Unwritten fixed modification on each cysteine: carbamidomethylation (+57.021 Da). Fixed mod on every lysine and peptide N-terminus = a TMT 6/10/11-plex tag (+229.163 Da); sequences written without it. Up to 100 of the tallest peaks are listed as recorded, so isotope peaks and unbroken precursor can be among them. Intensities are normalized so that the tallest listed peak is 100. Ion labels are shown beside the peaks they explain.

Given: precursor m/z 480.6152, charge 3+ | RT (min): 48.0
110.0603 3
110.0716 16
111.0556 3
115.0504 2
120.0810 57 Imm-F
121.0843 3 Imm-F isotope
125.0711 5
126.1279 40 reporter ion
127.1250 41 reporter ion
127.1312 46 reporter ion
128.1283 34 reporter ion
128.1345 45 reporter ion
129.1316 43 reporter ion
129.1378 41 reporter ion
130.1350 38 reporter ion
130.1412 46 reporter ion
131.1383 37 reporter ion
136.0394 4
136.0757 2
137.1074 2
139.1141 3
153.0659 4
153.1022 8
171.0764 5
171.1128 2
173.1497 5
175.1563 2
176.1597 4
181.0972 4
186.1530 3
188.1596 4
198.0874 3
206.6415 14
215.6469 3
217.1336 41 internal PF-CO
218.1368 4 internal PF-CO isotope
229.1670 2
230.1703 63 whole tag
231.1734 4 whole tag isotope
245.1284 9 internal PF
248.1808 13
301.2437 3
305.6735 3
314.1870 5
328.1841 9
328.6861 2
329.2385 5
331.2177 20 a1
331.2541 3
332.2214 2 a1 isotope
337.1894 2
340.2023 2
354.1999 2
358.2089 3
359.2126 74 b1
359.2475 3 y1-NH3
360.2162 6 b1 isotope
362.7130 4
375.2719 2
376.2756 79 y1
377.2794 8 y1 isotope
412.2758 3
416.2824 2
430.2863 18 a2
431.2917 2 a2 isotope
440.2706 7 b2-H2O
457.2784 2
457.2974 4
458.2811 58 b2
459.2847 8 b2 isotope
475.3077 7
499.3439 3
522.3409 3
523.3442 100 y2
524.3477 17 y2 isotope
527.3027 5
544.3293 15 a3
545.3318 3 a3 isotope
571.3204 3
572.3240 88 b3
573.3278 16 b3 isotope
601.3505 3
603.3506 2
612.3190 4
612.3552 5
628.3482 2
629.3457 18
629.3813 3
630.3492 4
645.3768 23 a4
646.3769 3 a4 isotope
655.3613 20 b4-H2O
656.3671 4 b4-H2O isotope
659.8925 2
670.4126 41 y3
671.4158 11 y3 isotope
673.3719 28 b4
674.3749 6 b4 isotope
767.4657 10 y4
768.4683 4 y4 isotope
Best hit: EVNTPFFK [very high, 99%]
Modifications: only the fixed ones
Formula: C63[13C]8H108N12[15N]2O17
Theoretical neutral mass: 1438.8226 Da
Mass error: +0.8 ppm
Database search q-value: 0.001
Protein match: Serine hydroxymethyltransferase (SHMT, Q8I566)
Organism: Plasmodium falciparum
Observed mass: 1438.824 Da
Order taken from the database: none

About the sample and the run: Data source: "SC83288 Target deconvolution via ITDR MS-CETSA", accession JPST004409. The sample analysed here came from Plasmodium falciparum. Target deconvolution of the antimalarial compound SC83288 in live Plasmodium falciparum using isothermal dose-response mass spectrometry cellular thermal shift assay (ITDR-MS-CETSA). Cells were treated with a 10-point drug concentration range plus DMSO, heated at one of four temperatures (37, 50, 55, 60 °C), and the dose series was multiplexed by TMT labelling and split into 20 high-pH fractions per temperature. Conditions of this sample: run type: fraction series; material: live cells; treatment: SC83288 dose series and vehicle (DMSO); thermal challenge temperature: 37 °C; TMT channels: 10-point SC83288 concentration range and DMSO; fraction: 8. The protease here was trypsin. Spectra from Q Exactive, fragmentation method HCD.